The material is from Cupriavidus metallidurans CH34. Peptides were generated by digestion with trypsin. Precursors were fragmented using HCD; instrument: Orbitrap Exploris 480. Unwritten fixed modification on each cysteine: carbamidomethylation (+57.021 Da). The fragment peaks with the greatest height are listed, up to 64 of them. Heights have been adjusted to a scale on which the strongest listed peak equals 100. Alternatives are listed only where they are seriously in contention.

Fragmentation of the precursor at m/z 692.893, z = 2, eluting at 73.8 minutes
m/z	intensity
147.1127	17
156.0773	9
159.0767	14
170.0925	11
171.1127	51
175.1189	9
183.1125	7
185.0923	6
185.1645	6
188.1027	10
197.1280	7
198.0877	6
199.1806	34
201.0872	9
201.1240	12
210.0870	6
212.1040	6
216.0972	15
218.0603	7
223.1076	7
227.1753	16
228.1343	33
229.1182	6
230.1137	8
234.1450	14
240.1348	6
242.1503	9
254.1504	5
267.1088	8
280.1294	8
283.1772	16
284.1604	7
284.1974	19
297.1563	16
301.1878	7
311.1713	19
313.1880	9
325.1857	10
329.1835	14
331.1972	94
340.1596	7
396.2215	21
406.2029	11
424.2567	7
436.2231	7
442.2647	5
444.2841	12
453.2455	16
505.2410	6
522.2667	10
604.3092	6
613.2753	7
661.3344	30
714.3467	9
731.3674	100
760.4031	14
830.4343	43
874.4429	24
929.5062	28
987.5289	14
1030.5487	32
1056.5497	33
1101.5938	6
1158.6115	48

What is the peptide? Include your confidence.
  LLGATVVPVESGSR (prob. 99%)

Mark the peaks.
y1 175.1189, a2 199.1806, internal-GAT-H2O 212.1040, b2 227.1753, internal-GAT 230.1137, internal-LGA 242.1503, b3 284.1974, internal-GATV 329.1835, y4 406.2029, y7-NH3 714.3467, y7 731.3674, y8 830.4343, y9 929.5062, y10 1030.5487, y11 1101.5938, y12 1158.6115